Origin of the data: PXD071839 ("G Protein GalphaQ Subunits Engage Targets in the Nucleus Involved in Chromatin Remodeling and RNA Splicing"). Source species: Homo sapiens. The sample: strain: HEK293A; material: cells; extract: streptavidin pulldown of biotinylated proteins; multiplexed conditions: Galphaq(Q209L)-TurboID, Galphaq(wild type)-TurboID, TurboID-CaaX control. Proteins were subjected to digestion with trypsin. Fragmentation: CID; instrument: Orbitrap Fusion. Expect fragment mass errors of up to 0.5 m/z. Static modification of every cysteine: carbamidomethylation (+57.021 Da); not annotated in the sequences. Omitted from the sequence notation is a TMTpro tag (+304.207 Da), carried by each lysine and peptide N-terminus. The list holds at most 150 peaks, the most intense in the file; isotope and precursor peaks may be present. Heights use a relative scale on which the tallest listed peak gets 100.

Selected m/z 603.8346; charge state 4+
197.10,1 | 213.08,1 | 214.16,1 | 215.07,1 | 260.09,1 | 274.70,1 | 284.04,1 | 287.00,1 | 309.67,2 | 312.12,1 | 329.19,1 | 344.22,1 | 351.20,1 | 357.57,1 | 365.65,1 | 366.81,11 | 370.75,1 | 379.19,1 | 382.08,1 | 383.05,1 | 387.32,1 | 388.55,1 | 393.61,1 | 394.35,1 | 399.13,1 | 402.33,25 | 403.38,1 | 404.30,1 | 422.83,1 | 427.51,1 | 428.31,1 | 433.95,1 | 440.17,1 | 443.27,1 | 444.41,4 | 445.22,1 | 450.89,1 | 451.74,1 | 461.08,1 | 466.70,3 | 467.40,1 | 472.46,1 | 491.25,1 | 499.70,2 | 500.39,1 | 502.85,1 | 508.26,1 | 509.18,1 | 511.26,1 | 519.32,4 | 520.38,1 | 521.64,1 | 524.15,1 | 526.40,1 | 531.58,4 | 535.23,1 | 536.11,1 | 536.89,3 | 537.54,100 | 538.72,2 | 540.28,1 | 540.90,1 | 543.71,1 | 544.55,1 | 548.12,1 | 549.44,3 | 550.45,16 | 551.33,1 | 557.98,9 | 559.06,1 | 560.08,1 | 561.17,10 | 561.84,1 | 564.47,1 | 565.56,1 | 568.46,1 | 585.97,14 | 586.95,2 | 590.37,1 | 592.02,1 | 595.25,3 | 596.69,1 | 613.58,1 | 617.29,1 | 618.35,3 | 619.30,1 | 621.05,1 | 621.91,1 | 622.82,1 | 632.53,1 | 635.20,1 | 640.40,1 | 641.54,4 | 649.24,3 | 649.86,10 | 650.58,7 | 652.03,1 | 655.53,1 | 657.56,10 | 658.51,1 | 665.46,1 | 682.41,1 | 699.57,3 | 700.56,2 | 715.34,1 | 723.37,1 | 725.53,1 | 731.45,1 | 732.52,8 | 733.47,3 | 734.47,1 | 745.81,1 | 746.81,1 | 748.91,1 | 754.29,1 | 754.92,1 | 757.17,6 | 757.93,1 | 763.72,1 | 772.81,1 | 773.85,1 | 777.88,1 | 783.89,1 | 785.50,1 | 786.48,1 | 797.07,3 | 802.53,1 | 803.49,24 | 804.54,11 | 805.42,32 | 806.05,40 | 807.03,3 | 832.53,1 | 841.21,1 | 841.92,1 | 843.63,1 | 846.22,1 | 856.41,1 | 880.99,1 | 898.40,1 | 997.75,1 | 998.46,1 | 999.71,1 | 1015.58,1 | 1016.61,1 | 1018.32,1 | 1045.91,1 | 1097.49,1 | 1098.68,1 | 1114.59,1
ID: VDVNAPDVQAPDWHLK (prob. 99%)
Calculated mass: 2411.3094 Da | Matched intensity: 70% | Bonds covered: 10 of 15 | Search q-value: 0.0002 | Protein: Neuroblast differentiation-associated protein AHNAK (AHNAK, Q09666) | Taxon: Homo sapiens | Neutral mass: 2411.309 Da | Order not fixed by the main ion series: V1-D2, P11-D12, W13-K16
Annotation: b4(2+) 366.81; b5(2+) 402.33; y4(2+) 444.41; y9(3+) 466.70; b2 519.32; b2 iso1 520.38; y11(3+) 537.54; y6(2+) 550.45; b8(2+) 557.98; y12(3+) 561.17; y7(2+) 585.97; b3 618.35; b3 iso1 619.30; y8(2+) 649.86; b10(2+) 657.56; y9(2+) 699.57; b4 732.52; b4 iso1 733.47; y10(2+) 757.17; b5 803.49; b5 iso1 804.54; y11(2+) 805.42